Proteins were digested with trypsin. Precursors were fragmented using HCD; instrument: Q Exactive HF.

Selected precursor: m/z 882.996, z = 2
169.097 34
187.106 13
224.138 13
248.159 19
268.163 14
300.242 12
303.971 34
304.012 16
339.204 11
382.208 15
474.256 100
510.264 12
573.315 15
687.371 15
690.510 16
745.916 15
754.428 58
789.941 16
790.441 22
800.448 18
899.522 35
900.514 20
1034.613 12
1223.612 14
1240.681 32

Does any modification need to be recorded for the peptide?
Negative.

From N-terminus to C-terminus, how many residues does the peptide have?
The peptide has 17 residues.

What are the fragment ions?
169.097	b2-H2O+
187.106	b2+
248.159	y2+
268.163	PAV internal
339.204	APAV internal
382.208	PAVN internal
474.256	y4+
510.264	PAVNQ internal
573.315	y5+
687.371	y6+
745.916	y14-NH3++
754.428	y14++
789.941	y15++
790.441	y15++ isotope
800.448	y7+
899.522	y8+
1240.681	y11+

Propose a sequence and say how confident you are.
VSAPAVNQVVLNVPETK
Reliability: very high, 99%
Close rivals: none

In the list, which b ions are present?
b2.

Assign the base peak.
The signal at m/z 474.256 is annotated y4+: the last 4 residues (PETK), charge 1+.

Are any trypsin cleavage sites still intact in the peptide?
Zero missed sites.

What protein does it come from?
Mitochondrial-processing peptidase subunit beta (pmpcb, Q5EB15), residues 29 to 45.